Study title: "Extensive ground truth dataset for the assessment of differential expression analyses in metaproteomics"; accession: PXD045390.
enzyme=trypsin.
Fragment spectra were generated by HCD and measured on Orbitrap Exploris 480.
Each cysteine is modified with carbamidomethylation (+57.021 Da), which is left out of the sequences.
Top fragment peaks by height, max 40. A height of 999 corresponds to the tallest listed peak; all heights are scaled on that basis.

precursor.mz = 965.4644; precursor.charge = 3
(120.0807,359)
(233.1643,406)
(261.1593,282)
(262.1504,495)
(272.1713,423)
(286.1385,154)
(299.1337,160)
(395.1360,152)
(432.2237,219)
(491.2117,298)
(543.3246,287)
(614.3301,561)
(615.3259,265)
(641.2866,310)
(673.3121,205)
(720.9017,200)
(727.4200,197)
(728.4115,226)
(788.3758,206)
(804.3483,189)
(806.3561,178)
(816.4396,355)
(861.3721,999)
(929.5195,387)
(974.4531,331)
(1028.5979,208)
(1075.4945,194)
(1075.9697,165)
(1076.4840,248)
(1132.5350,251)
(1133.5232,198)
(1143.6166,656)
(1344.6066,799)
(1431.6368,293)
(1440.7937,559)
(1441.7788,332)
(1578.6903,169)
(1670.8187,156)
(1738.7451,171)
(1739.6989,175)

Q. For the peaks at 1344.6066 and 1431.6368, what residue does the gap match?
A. It works out to 87.0302, which fits serine (S) (residue mass 87.0320).

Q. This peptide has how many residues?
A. Residues: 26.

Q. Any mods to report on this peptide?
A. Nope.

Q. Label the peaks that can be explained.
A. 262.1504: y2+ +SR, 641.2866: y5+ +YTD, 804.3483: y6+ +Y, 861.3721: y7+ +G, 974.4531: y8+ +I, 1075.4945: y9+ +T, 1132.5350: y10+ +G, 1344.6066: y12+ +PD, 1431.6368: y13+ +S, 1578.6903: y14+ +F, 1738.7451: y15+ +C, 261.1593: b2+ +IF, 432.2237: b4+ +NG, 614.3301: b6-H2O+, 727.4200: b7-H2O+, 233.1643: a2+, 299.1337: internal PNS, 395.1360: internal CFS, 120.0807: immonium F

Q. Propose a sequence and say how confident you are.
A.
#1 IFNGISIPNSICFSPDGTIGYYTDSR (0.99)

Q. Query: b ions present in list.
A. b2 and b4.

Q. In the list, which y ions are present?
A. y2, y5, y6, y7, y8, y9, y10, y12, y13, y14 and y15.